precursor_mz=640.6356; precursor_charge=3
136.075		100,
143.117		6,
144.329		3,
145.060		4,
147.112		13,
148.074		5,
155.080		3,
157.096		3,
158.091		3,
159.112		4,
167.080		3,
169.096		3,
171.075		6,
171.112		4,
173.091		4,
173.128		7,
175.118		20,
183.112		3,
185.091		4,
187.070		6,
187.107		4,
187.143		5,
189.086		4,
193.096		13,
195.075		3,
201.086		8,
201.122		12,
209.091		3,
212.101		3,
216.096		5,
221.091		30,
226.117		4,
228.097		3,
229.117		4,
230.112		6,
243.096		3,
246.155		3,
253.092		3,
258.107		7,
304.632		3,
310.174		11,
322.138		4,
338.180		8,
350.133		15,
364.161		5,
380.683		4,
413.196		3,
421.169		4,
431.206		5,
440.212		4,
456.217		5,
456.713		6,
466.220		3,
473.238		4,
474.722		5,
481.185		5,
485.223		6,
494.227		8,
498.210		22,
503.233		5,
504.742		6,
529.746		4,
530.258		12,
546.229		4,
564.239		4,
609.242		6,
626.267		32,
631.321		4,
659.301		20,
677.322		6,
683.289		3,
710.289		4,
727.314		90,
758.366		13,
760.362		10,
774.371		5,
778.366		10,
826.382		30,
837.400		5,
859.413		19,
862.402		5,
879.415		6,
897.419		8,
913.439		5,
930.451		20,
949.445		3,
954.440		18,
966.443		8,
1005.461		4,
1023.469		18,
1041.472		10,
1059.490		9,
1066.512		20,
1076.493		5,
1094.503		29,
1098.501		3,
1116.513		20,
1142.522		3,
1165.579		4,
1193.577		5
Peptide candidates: {"EYRDLTTSGAVTQC(+57.02)YR": "99%"}
Mods: carbamidomethylation on C14
Elemental formula: C80H126N24O29S
Calculated monoisotopic mass: 1918.8843 Da
Mass error: +0.3 ppm
Protein: 60S ribosomal protein L18a (RPL18A, A0A671WMB1)
Location: 96-111
Order not shown by the fragments: E1-D4
Labelled peaks: 175.118 y1, 338.180 y2, 498.210 y3, 626.267 y4, 727.314 y5, 364.161 y5++, 826.382 y6, 897.419 y7, 954.440 y8, 1041.472 y9, 1142.522 y10, 564.239 b4, 677.322 b5, 778.366 b6, 879.415 b7, 440.212 b7++, 966.443 b8, 1023.469 b9, 1094.503 b10, 1193.577 b11, 158.091 y1-NH3, 481.185 y3-NH3, 609.242 y4-NH3, 710.289 y5-NH3, 546.229 b4-H2O, 760.362 b6-H2O, 380.683 b6-H2O++, 474.722 b8-H2O++, 1005.461 b9-H2O, 503.233 b9-H2O++, 1076.493 b10-H2O, 1066.512 a10, 1165.579 a11, 143.117 internal-AV-CO, 145.060 internal-SG, 171.075 internal-TS-H2O, 171.112 internal-AV, 173.128 internal-VT-CO, 183.112 internal-VT-H2O, 189.086 internal-TS, 201.122 internal-VT, 212.101 internal-TQ-H2O, 216.096 internal-SGA, 229.117 internal-DL, 230.112 internal-TQ, 136.075 immonium Y

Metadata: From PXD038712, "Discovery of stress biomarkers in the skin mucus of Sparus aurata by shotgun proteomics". The origin of the sample is Sparus aurata. Recorded for this sample: material: skin mucus; treatment: repeated net-handling. The proteins underwent trypsin digestion. The peptides were measured on Q Exactive.